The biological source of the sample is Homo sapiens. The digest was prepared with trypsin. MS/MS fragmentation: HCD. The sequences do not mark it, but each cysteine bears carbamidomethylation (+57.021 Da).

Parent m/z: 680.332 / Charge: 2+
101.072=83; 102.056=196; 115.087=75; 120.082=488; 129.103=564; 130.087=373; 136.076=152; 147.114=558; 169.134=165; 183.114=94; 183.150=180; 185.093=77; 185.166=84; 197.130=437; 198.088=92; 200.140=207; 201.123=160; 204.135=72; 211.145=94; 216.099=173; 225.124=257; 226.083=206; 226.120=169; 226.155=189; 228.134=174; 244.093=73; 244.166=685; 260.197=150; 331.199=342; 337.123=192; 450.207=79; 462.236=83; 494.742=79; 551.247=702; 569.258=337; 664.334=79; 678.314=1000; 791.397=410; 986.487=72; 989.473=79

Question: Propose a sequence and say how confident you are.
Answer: (pyro)-QLENTISEMSPK
Probability: 99%
Not ruled out: nothing close

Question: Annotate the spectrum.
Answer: Q immonium at 101.072, E immonium at 102.056, y1-H2O at 129.103, y1-NH3 at 130.087, y1 at 147.114, int(IS-H2O) at 183.114, int(SP) at 185.093, a2 at 197.130, int(NT-H2O) at 198.088, int(IS) at 201.123, int(NT) at 216.099, b2 at 225.124, int(EN-H2O) at 226.083, y2-H2O at 226.155, int(EN) at 244.093, y2 at 244.166, y3 at 331.199, y4 at 462.236, y9-H2O^2 at 494.742, b5-H2O at 551.247, b5 at 569.258, b6-H2O at 664.334, y6 at 678.314, y7 at 791.397, y9-NH3 at 989.473

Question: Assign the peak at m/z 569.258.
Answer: That peak, m/z 569.258, is b5: the first 5 residues (QLENT), charge 1+.